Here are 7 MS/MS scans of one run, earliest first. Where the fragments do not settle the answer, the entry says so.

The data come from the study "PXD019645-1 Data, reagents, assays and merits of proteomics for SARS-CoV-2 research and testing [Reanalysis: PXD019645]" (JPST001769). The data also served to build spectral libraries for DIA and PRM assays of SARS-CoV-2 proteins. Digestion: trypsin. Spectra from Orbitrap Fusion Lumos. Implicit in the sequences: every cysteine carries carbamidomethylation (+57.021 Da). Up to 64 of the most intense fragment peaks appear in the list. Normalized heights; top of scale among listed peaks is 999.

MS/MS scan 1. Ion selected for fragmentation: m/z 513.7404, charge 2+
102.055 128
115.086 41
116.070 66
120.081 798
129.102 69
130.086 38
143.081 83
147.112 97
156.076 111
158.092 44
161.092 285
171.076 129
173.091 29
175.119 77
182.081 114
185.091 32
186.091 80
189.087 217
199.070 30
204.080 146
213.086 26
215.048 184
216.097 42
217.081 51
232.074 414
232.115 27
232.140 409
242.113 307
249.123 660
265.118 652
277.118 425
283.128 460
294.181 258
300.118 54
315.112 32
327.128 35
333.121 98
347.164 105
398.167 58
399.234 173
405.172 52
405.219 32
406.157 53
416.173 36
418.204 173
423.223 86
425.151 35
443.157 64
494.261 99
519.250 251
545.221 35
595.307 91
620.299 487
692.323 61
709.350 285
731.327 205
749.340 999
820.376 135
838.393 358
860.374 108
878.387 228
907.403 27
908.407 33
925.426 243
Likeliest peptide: TSENTAEFK
Est. probability: 0.99
Other candidates: none in contention
Mods: none; Molecular formula: C43H67N11O18; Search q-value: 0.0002
Fragment annotation:
102.055  Imm-E
120.081  Imm-F
129.102  y1-H2O
130.086  y1-NH3
147.112  y1
161.092  a2
171.076  b2-H2O
189.087  b2
294.181  y2
300.118  b3-H2O
423.223  y3
494.261  y4
595.307  y5
692.323  y6-NH3
709.350  y6
820.376  y7-H2O
838.393  y7
908.407  y8-NH3
925.426  y8

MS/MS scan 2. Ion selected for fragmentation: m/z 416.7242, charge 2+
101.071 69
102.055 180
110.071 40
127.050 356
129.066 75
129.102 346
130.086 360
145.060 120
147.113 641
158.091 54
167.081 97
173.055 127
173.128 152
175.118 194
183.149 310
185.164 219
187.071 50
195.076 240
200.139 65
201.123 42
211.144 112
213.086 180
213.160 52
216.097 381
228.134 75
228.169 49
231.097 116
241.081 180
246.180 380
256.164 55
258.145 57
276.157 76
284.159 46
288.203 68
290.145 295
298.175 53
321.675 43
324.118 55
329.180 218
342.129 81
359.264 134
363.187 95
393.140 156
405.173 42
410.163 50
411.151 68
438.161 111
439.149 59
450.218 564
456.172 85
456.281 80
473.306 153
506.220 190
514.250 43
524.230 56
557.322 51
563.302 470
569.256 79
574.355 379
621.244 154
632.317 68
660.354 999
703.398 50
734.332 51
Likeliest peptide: EETNIVK
Est. probability: 0.99
Other candidates: none in contention
Mods: none; Molecular formula: C35H61N9O14; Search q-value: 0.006
Fragment annotation:
102.055  a1
129.102  y1-H2O
130.086  y1-NH3
147.113  y1
228.169  y2-H2O
231.097  a2
241.081  b2-H2O
246.180  y2
329.180  internal TNI
342.129  b3-H2O
359.264  y3
456.172  b4-H2O
456.281  y4-NH3
473.306  y4
557.322  y5-NH3
569.256  b5-H2O
574.355  y5
703.398  y6

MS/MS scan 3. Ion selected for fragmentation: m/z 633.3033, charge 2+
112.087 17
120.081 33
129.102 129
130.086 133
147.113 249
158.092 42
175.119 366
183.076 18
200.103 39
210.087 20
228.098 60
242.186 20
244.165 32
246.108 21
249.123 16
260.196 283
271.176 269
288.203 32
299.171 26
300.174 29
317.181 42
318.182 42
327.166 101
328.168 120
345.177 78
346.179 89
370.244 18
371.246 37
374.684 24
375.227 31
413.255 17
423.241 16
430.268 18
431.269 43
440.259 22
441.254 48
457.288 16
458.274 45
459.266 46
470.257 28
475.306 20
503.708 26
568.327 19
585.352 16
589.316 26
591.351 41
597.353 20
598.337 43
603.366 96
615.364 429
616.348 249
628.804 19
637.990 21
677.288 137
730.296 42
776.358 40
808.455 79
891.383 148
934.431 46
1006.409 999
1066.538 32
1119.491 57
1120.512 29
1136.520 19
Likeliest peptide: FEREDVDDIK
Est. probability: 0.99
Other candidates: none in contention
Mods: none; Molecular formula: C54H84N14O21; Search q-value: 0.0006
Fragment annotation:
112.087  Imm-R-NH3
120.081  Imm-F
129.102  y1-H2O
130.086  y1-NH3
147.113  y1
242.186  y2-H2O
249.123  a2
260.196  y2
375.227  y3
503.708  b8^2
589.316  y5
677.288  b5
776.358  b6
891.383  b7
1006.409  b8
1119.491  b9

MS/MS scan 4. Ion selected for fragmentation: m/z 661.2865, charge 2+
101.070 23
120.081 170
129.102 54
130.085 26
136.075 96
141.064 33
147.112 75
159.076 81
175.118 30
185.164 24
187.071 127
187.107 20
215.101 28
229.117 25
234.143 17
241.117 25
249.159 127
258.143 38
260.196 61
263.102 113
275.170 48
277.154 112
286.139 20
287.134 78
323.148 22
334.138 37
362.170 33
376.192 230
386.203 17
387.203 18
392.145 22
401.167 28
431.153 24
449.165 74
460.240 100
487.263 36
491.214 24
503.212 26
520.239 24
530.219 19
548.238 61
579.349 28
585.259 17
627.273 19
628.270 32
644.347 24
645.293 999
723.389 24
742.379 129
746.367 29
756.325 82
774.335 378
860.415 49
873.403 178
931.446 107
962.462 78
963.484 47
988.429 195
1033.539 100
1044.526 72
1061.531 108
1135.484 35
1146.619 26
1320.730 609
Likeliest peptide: GEFDVEPGDGGSR
Est. probability: 0.99
Other candidates: none in contention
Mods: none; Molecular formula: C54H80N16O23; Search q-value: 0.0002
Fragment annotation:
120.081  Imm-F
159.076  a2
175.118  y1
187.071  b2
187.107  internal DV-CO
215.101  internal DV
229.117  internal VE
263.102  internal FD
323.148  y7^2
334.138  b3
362.170  internal FDV
376.192  y4
392.145  internal EFD
431.153  b4-H2O
449.165  b4
491.214  y5
520.239  a5
530.219  b5-H2O
548.238  b5
628.270  y7-NH3
645.293  y7
756.325  b7-H2O
774.335  b7
873.403  y9
988.429  y10
1135.484  y11

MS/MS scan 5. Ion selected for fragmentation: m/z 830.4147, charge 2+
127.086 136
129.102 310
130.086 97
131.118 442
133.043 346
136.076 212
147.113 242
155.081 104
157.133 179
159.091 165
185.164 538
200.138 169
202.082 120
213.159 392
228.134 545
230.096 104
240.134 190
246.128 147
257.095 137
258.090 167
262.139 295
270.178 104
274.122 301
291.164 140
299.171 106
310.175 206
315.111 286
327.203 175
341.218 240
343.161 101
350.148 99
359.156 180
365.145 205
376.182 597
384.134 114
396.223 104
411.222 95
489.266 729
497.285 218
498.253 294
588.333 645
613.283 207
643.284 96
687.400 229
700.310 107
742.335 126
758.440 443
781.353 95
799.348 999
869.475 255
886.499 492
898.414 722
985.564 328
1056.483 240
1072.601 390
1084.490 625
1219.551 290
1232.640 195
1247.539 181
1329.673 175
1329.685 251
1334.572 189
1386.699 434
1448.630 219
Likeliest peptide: LCGPCSVQAVVLNDK
Est. probability: 0.99
Other candidates: none in contention
Mods: only the fixed ones; Molecular formula: C69H118N20O23S2; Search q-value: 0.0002
Fragment annotation:
129.102  y1-H2O
130.086  y1-NH3
133.043  Imm-C(cam)
147.113  y1
246.128  a2
262.139  y2
270.178  internal AVV
274.122  b2
299.171  internal VQA
315.111  internal CGP
327.203  internal VLN
343.161  internal LND
359.156  y3-NH3
376.182  y3
489.266  y4
588.333  y5
643.284  internal PCSVQA
687.400  y6
758.440  y7
869.475  y8-NH3
886.499  y8
985.564  y9
1072.601  y10
1232.640  y11
1329.685  y12
1386.699  y13

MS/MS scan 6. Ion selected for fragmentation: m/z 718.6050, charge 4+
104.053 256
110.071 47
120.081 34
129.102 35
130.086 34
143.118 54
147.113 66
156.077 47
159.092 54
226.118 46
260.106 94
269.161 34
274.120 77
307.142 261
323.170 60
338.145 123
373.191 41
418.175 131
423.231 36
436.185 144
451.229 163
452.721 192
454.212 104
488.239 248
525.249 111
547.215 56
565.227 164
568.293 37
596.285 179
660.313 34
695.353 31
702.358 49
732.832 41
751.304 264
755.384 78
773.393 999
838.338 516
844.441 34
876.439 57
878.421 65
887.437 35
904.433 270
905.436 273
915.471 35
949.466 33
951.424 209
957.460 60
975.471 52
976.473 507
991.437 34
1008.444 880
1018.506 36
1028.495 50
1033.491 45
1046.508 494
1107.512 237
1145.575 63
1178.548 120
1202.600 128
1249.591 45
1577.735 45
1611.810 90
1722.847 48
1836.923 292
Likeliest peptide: MQLASFLEDPQYQDQHSLHTEIIK
Est. probability: 0.90
Other candidates: none in contention
Mods: none; Molecular formula: C127H195N33O41S; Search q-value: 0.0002
Fragment annotation:
104.053  Imm-M
110.071  Imm-H
120.081  Imm-F
129.102  y1-H2O
130.086  y1-NH3
147.113  y1
260.106  b2
373.191  b3
660.313  b6-H2O
976.473  y16^2
1611.810  y13
1722.847  y14-NH3
1836.923  y15

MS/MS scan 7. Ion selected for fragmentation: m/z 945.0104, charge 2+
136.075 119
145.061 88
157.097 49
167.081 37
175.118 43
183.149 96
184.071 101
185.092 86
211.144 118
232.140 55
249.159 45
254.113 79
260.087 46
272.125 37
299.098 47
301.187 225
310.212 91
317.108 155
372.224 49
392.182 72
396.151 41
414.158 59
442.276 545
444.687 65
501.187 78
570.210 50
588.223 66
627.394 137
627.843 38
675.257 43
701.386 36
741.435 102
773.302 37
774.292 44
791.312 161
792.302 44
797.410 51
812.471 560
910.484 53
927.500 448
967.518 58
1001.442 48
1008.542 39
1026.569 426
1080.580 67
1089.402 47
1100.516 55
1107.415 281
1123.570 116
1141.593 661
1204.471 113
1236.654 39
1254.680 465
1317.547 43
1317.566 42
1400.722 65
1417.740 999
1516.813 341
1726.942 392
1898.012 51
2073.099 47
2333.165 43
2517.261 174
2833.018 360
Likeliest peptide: LPGEGNAGLLGLGPEAAAPGK
Est. probability: 0.75
Other candidates: none of these, 0.25
Fragment annotation:
183.149  a2
211.144  b2
301.187  y3
372.224  y4
797.410  y9
967.518  y11